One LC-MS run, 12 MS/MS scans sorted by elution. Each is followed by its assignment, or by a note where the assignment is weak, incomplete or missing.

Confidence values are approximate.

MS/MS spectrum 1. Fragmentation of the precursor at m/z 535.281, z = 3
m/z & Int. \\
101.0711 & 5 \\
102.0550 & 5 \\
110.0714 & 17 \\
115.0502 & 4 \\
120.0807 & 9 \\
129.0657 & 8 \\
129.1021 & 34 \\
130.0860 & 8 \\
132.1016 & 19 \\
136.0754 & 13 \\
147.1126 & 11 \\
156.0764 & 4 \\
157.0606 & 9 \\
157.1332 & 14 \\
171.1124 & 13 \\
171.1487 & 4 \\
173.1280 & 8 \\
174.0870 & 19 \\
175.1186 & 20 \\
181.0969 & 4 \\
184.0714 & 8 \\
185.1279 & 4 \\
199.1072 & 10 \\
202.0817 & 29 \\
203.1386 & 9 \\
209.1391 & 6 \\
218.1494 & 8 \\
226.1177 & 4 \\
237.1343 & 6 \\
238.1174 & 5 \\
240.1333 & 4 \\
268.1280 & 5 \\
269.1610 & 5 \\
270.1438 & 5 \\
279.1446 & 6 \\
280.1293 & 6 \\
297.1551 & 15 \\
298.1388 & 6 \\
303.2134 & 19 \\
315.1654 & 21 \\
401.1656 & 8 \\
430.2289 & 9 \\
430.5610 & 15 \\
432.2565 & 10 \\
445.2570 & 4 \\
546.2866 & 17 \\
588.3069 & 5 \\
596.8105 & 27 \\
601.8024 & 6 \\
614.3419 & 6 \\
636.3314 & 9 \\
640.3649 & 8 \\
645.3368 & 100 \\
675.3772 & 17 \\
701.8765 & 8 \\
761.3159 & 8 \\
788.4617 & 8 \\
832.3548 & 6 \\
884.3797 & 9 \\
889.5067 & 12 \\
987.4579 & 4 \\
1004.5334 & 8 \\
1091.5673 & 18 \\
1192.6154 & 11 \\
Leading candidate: unassigned

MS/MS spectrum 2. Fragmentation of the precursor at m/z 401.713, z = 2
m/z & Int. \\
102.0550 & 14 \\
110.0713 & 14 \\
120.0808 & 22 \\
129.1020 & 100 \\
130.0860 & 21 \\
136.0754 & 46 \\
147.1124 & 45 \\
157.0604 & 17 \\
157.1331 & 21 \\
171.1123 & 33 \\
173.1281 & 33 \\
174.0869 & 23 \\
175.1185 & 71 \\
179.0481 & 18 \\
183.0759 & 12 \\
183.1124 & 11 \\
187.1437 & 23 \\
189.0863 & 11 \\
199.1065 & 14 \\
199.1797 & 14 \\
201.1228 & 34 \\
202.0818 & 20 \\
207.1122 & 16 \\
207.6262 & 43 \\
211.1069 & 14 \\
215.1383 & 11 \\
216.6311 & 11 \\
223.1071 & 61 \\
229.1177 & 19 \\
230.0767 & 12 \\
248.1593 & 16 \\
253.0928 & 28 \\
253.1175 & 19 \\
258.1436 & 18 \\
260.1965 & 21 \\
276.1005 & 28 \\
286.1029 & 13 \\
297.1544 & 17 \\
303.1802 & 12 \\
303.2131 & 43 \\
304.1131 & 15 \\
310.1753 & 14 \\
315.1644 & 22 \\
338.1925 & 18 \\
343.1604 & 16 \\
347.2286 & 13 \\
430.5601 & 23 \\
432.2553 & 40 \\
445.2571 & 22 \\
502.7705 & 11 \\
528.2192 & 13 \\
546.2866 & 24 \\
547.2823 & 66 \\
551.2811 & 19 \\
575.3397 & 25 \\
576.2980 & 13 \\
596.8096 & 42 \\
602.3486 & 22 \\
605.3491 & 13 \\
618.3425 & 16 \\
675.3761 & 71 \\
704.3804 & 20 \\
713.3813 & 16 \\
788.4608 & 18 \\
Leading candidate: none found

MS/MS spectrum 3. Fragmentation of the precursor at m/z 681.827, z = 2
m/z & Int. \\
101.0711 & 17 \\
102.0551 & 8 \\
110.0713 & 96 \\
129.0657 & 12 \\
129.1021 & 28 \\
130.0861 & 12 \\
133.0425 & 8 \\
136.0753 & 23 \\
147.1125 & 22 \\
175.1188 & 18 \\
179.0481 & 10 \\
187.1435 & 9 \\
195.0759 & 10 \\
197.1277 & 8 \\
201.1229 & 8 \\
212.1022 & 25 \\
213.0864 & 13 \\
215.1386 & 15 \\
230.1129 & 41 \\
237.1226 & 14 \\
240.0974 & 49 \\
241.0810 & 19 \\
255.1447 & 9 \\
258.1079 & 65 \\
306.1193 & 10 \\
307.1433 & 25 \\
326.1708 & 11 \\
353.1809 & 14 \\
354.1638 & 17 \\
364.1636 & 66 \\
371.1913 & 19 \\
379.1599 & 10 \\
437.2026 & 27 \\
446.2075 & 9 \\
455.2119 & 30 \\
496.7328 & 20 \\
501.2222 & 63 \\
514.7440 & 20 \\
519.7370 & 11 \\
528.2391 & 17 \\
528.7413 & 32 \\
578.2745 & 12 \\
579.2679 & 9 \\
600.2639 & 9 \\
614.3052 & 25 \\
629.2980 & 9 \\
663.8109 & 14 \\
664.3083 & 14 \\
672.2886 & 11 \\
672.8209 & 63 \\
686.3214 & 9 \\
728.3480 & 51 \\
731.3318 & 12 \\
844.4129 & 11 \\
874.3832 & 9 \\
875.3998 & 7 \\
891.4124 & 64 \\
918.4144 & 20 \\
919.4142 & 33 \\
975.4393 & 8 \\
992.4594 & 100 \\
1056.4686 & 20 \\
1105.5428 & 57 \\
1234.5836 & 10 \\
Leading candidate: unknown

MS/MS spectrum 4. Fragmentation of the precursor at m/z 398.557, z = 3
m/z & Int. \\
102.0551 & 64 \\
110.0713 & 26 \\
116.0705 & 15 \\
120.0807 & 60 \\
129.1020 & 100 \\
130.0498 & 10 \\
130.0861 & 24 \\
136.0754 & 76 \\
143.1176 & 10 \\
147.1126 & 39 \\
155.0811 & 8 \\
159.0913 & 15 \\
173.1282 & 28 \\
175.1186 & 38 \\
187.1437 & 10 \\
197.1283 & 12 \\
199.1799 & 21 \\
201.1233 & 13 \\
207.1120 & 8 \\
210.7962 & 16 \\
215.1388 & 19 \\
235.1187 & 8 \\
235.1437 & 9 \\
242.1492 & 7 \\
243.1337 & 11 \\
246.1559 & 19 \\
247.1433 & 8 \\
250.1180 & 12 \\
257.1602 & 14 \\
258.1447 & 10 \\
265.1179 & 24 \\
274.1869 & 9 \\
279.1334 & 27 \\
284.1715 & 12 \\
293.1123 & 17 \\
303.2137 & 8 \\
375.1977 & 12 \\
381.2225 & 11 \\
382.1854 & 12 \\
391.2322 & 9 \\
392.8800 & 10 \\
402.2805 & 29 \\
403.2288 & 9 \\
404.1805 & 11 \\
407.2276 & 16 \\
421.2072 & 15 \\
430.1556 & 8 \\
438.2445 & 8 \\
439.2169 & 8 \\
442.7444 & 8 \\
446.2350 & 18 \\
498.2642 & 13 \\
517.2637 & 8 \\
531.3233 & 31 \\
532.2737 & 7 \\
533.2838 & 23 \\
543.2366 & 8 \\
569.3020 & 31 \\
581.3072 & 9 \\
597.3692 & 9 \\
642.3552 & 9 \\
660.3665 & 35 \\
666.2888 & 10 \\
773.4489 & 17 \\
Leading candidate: no confident match

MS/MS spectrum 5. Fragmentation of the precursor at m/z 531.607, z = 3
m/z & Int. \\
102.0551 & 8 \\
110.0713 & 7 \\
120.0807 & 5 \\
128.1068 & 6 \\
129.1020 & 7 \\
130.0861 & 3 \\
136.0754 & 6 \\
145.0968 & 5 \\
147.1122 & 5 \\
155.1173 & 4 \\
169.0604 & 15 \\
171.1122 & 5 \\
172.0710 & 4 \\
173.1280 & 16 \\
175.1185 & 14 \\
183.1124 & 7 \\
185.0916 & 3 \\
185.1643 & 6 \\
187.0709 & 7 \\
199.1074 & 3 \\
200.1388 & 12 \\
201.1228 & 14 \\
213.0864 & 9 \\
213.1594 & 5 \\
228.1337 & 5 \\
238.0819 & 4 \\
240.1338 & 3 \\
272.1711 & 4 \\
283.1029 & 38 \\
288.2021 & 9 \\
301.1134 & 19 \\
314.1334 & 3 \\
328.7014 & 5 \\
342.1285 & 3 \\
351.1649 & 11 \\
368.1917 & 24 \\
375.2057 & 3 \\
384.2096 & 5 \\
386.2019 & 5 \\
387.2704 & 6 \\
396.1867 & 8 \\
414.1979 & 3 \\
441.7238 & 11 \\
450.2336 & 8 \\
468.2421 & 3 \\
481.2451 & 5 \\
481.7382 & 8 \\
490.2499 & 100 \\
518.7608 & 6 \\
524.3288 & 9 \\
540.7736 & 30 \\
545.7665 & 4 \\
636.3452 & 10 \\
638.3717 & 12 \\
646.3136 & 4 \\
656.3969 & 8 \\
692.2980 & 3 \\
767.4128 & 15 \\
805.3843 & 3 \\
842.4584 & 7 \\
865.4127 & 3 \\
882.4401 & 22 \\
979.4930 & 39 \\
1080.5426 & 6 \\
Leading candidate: unidentified

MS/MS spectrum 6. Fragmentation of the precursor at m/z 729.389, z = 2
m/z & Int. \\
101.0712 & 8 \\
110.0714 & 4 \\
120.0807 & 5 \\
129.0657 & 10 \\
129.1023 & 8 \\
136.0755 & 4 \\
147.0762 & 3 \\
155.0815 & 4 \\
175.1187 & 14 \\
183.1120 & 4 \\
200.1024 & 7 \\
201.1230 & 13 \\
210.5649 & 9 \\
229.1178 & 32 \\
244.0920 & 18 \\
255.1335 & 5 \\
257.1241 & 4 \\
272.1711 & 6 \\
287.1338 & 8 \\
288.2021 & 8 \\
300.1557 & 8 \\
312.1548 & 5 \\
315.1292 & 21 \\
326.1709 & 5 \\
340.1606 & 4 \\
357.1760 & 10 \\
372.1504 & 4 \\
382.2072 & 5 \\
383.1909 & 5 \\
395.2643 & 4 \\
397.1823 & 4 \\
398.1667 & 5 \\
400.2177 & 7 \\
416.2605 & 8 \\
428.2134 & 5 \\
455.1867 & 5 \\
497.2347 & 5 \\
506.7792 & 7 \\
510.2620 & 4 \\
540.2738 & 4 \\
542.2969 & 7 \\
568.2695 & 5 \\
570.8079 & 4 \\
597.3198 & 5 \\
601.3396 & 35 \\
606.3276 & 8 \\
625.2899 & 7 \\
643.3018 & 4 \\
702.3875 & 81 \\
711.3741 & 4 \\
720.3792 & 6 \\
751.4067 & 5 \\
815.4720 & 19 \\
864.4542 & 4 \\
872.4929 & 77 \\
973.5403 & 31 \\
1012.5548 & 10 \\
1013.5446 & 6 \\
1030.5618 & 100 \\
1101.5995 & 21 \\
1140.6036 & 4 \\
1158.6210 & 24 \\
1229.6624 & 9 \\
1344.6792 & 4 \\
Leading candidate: IDQATGLKQQNGGK (25%) / IQDATGLKQQNGGK (10%)
The peaks leave doubt about the order of one residue pair.
Fragment ions (best match): immonium Q at 101.07 | y1-H2O at 129.10 | int(QA) at 200.10 | a2 at 201.12 | b2 at 229.12 | int(DQ) at 244.09 | int(QQ) at 257.12 | int(DQA) at 315.13 | b3 at 357.18 | a4 at 400.22 | b4 at 428.21 | y10-H2O 2+ at 506.78 | b10 2+ at 542.30 | b6-H2O at 568.27 | y12-H2O 2+ at 606.33 | prec-H2O 2+ at 720.38 | y8 at 872.49 | y10-H2O at 1012.55 | y10-NH3 at 1013.54 | y10 at 1030.56 | y11 at 1101.60 | y12 at 1229.66 | y13 at 1344.68

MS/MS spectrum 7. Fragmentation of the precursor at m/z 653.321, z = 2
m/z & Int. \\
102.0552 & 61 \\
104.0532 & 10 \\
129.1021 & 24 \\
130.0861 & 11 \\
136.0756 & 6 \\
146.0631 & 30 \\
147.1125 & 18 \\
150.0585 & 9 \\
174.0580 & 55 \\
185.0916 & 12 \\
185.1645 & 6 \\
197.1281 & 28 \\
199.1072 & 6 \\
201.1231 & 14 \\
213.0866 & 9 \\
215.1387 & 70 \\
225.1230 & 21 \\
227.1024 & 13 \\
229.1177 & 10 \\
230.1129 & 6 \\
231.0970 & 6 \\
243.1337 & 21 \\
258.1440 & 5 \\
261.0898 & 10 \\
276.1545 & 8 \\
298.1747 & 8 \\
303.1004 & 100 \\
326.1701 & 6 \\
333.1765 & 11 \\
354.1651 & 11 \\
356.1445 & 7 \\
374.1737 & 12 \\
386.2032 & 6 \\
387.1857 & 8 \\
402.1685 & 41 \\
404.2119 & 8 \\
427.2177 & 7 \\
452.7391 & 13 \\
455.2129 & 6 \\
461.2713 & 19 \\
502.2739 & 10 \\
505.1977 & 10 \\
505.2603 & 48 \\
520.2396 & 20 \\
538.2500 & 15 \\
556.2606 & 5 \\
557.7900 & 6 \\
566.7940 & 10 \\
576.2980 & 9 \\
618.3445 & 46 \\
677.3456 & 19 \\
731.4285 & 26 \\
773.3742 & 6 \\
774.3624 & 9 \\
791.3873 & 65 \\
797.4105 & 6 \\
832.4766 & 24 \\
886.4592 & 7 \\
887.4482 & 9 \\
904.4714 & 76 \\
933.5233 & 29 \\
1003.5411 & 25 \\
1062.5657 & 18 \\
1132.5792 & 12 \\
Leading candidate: [+42.0106]-MEVEKGEKEGK (70%) / [+42.0106]-MEVEKGEKGEK (20%)
The peaks leave doubt about the order of one residue pair.
Fragment ions (best match): immonium E at 102.06 | immonium M at 104.05 | y1-H2O at 129.10 | y1-NH3 at 130.09 | a1 at 146.06 | y1 at 147.11 | b1 at 174.06 | b2 at 303.10 | y3 at 333.18 | a3 at 374.17 | int(EKE) at 387.19 | b3 at 402.17 | y8 2+ at 452.74 | y4 at 461.27 | y9 2+ at 502.27 | y10-H2O 2+ at 557.79 | y10 2+ at 566.79 | y8-H2O at 886.46 | y8-NH3 at 887.45 | y8 at 904.47 | y9 at 1003.54 | y10 at 1132.58
Likely interfering peptide: ELETTIITQEK, 2+, precursor 652.85. Ions: b2 at 243.13 | y2 at 276.15 | y3 at 404.21 | y4 at 505.26 | y5 at 618.34 | y6 at 731.43 | y7 at 832.48 | y8 at 933.52 | y9 at 1062.57

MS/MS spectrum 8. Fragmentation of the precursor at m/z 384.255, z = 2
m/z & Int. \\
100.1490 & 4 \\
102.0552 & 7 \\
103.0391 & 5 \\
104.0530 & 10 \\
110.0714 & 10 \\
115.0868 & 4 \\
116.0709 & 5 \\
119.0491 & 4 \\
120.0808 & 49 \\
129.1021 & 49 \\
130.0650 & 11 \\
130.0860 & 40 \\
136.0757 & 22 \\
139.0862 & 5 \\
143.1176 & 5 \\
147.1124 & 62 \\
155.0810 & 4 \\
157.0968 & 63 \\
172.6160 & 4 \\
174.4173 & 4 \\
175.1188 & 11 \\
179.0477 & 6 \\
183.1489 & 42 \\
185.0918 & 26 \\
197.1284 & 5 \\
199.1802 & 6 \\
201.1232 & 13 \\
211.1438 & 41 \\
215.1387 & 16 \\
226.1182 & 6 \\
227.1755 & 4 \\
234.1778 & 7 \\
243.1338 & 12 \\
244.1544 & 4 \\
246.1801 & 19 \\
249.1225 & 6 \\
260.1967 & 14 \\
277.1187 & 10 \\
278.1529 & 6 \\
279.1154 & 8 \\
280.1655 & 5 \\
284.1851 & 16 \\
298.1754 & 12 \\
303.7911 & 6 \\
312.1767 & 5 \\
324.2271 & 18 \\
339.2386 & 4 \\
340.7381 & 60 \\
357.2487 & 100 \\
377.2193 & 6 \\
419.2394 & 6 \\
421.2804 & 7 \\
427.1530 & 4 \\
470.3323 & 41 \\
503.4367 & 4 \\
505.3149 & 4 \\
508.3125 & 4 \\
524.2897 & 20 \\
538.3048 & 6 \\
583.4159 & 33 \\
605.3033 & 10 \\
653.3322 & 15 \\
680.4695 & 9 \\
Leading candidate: SPLLPLK (95%)
PTMs: none; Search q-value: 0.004; Residues the ladder does not order: none
Fragment ions: y1-H2O at 129.10 | y1-NH3 at 130.09 | y1 at 147.11 | a2 at 157.10 | int(PL-CO) at 183.15 | b2 at 185.09 | int(LL-CO) at 199.18 | int(PL) at 211.14 | int(LL) at 227.18 | y2 at 260.20 | b3-H2O at 280.17 | b3 at 298.18 | int(PLL) at 324.23 | y3-H2O at 339.24 | y6 2+ at 340.74 | y3 at 357.25 | int(PLLP) at 421.28 | y4 at 470.33 | b5 at 508.31 | y5 at 583.42 | y6 at 680.47

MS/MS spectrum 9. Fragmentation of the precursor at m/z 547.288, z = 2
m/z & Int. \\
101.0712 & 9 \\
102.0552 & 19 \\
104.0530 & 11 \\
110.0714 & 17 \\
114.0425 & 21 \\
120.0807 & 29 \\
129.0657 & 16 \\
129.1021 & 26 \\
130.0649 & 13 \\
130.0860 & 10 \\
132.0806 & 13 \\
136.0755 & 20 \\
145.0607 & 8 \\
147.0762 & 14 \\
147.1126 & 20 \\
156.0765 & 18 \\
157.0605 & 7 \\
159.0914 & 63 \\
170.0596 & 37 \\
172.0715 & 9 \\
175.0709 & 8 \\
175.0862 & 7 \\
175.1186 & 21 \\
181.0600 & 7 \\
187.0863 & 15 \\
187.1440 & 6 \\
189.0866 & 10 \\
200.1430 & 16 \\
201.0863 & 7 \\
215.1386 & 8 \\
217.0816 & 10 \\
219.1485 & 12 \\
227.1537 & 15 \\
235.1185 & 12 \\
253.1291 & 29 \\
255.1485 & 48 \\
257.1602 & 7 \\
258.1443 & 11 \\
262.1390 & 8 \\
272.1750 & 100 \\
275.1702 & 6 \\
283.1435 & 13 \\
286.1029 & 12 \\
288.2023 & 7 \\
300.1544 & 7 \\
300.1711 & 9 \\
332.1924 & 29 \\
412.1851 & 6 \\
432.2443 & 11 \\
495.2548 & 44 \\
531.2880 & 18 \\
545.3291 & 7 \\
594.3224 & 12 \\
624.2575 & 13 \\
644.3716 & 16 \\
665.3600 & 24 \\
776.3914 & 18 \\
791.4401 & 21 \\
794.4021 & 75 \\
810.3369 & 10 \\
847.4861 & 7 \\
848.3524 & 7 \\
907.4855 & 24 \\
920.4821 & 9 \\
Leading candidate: unidentified

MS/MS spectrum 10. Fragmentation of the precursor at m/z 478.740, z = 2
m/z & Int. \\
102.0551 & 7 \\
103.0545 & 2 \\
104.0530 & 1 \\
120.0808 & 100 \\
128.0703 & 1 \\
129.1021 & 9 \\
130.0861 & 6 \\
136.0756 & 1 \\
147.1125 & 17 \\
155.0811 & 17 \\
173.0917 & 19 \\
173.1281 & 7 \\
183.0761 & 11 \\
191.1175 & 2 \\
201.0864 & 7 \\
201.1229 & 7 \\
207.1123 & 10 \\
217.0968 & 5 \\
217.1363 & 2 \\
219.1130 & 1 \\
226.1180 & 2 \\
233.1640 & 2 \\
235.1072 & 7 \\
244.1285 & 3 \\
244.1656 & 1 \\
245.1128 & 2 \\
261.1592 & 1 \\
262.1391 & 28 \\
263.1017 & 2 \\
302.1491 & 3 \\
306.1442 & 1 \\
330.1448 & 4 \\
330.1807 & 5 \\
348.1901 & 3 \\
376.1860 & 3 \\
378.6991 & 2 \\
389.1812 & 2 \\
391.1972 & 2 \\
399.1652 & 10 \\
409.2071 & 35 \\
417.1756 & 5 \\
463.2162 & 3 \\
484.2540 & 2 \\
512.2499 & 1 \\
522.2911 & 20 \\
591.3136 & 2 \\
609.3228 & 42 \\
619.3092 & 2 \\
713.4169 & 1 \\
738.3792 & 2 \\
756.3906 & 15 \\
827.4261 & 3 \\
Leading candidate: EAFSLFDK (99%)
PTMs: none; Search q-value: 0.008; Residues the ladder does not order: none
Fragment ions: a1 at 102.06 | immonium F at 120.08 | y1-H2O at 129.10 | y1-NH3 at 130.09 | y1 at 147.11 | a2 at 173.09 | int(SL-CO) at 173.13 | b2-H2O at 183.08 | int(AF-CO) at 191.12 | b2 at 201.09 | int(SL) at 201.12 | int(FS-CO) at 207.11 | int(FS-H2O) at 217.10 | int(AF) at 219.11 | int(LF-CO) at 233.16 | int(FS) at 235.11 | y2-H2O at 244.13 | y2-NH3 at 245.11 | int(LF) at 261.16 | y2 at 262.14 | int(FD) at 263.10 | int(AFS) at 306.14 | b3-H2O at 330.14 | int(FSL-H2O) at 330.18 | int(FSL) at 348.19 | int(LFD) at 376.19 | y6 2+ at 378.70 | y3-H2O at 391.20 | y3 at 409.21 | b4-H2O at 417.18 | int(SLFD) at 463.22 | y4 at 522.29 | y5-H2O at 591.31 | y5 at 609.32 | y6-H2O at 738.38 | y6 at 756.39 | y7 at 827.43

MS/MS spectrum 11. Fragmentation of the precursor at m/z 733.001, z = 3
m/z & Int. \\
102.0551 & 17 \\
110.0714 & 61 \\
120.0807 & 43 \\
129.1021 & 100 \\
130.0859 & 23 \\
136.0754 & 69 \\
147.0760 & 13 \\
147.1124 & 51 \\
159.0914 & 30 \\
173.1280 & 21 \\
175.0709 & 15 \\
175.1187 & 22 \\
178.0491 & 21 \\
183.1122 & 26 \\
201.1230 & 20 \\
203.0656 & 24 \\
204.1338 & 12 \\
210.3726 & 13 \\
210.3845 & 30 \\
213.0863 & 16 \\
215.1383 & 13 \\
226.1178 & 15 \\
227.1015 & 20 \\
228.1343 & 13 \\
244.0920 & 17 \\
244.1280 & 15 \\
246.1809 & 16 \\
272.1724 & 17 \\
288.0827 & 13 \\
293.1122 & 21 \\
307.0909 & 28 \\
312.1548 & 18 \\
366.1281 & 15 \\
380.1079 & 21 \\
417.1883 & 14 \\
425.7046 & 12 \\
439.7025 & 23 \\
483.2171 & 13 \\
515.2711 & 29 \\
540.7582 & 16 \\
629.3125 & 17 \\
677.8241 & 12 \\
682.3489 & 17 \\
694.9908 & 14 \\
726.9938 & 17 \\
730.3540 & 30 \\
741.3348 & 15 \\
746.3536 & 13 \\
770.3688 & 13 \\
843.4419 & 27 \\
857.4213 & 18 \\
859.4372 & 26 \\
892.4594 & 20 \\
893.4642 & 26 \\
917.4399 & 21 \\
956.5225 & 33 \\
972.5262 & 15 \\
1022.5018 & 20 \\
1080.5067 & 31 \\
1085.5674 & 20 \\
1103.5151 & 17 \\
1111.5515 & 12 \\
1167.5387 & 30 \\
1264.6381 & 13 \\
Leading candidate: unassigned

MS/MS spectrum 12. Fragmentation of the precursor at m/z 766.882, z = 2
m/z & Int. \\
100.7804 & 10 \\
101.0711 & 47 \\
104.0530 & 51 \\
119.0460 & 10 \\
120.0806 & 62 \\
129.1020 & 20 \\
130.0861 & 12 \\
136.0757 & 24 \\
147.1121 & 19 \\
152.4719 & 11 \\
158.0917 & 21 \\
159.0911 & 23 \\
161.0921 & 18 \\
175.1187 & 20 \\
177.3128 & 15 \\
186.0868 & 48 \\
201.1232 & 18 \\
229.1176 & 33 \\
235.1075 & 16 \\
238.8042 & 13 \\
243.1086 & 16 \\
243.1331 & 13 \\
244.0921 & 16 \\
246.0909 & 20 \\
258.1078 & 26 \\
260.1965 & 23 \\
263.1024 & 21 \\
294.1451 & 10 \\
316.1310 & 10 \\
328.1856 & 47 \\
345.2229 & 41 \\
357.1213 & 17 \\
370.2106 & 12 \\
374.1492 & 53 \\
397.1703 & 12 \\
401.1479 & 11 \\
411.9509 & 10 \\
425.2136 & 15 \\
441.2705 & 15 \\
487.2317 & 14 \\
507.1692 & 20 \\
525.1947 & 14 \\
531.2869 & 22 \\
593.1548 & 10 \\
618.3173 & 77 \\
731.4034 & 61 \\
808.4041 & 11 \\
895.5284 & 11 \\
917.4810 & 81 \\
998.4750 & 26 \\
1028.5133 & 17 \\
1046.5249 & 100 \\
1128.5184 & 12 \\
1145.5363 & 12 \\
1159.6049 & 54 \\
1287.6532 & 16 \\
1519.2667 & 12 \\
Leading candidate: no peptide assigned

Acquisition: Sampled organism(s): Actinia fragacea. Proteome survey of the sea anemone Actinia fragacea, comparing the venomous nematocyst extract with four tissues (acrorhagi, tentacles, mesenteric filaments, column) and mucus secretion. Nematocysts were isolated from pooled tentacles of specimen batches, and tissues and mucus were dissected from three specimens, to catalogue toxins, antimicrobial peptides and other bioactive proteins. The sample: extract: SDT buffer protein extract, trypsin digest. The peptides come from proteins digested with trypsin. Data were collected on Q Exactive HF.